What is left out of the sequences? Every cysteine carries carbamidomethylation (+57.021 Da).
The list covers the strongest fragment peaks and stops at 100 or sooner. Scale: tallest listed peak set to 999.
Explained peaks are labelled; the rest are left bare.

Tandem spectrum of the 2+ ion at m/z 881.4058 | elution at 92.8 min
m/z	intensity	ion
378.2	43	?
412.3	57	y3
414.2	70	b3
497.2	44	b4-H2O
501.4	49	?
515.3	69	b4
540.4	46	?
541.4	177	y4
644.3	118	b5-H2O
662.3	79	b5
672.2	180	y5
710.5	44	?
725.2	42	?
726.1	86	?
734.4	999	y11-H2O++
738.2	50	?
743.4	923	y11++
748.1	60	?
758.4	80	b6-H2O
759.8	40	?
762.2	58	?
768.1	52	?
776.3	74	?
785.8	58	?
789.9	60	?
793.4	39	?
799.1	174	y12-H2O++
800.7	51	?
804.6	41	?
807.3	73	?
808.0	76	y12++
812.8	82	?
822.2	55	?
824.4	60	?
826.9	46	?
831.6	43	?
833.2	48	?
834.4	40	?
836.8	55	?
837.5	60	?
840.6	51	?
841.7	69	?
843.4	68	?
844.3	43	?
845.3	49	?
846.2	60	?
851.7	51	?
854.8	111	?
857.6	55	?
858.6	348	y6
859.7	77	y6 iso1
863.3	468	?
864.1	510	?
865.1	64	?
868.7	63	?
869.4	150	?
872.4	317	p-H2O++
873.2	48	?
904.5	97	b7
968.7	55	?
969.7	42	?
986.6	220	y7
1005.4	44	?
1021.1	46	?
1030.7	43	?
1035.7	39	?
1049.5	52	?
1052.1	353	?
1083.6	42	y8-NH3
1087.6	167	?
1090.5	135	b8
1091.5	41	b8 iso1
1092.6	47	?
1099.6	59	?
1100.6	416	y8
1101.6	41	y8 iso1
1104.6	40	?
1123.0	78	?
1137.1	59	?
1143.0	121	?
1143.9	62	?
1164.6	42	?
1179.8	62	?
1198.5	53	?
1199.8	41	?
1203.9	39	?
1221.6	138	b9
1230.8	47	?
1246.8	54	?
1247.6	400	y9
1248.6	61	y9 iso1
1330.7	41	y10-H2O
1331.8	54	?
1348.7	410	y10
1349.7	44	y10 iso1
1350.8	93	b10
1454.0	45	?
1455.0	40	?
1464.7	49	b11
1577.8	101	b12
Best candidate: FEHTFNQWMENIR(+10.01) - 0.99
Modifications: a heavy SILAC label on R13; Mass error: +0.1 ppm; Cleavages seen: 12 of 12; From protein: Valine--tRNA ligase (valS, A6QHJ8); Position in protein: 387-399; Organism: Staphylococcus aureus

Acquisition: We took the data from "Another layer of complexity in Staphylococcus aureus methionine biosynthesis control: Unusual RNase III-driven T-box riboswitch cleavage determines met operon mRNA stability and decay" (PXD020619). The specimen is from Staphylococcus aureus subsp. aureus str. Newman. The proteins were cleaved with trypsin. Peptides were fragmented with CID. Fragment tolerance: 0.5 m/z.